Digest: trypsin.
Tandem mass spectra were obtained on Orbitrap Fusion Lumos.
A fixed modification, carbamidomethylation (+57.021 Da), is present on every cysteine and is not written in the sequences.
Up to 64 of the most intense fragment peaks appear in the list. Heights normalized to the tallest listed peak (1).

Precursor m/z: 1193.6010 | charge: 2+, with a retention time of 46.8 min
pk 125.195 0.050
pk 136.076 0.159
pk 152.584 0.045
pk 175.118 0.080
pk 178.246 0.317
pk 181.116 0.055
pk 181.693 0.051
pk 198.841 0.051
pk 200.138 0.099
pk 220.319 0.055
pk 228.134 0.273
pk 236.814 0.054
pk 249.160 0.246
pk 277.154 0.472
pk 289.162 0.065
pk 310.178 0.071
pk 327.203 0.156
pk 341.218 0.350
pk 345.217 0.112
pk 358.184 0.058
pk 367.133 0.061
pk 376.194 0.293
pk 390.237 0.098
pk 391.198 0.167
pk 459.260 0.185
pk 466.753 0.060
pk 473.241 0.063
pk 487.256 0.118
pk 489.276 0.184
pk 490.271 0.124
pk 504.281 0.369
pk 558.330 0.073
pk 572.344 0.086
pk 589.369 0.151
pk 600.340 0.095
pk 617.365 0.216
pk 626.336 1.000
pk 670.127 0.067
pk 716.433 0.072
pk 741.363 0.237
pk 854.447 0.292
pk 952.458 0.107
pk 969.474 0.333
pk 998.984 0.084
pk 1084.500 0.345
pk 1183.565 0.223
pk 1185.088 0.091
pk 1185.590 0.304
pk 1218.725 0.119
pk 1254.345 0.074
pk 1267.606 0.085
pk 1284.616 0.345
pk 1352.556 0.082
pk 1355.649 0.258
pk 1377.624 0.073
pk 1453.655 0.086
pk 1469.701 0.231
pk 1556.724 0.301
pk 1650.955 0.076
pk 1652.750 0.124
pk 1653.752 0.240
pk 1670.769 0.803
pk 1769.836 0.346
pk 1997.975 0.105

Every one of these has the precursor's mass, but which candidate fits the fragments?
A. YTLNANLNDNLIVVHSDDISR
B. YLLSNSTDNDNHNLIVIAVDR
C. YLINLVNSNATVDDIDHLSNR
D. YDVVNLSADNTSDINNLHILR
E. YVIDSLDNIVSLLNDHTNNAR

C, sequence YLINLVNSNATVDDIDHLSNR. Ion matches (b and y): 2 for A, 5 for B, 22 for C, 1 for D and 1 for E.

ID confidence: confident
Peak identities: 626.336 y5, 1670.769 y15, 277.154 b2, 504.281 b4, 341.218 internal LIN, 1769.836 y16, 1084.500 y9, 1284.616 y11, 969.474 y8, 1556.724 y14, 376.194 y3, 854.447 y7, 228.134 internal IN, 1355.649 y12, 249.160 a2, 1653.752 y15-NH3, 741.363 y6, 1469.701 y13, 1183.565 y10, 617.365 b5, 489.276 y4, 136.076 imm. Y, 327.203 internal NLV, 589.369 a5, 1652.750 y15-H2O, 487.256 b4-NH3, 200.138 internal IN-CO, 390.237 b3, 600.340 b5-NH3, 1185.088 prec-NH3 2+, 998.984 y18 2+, 175.118 y1, 716.433 b6, 289.162 y2, 358.184 y3-H2O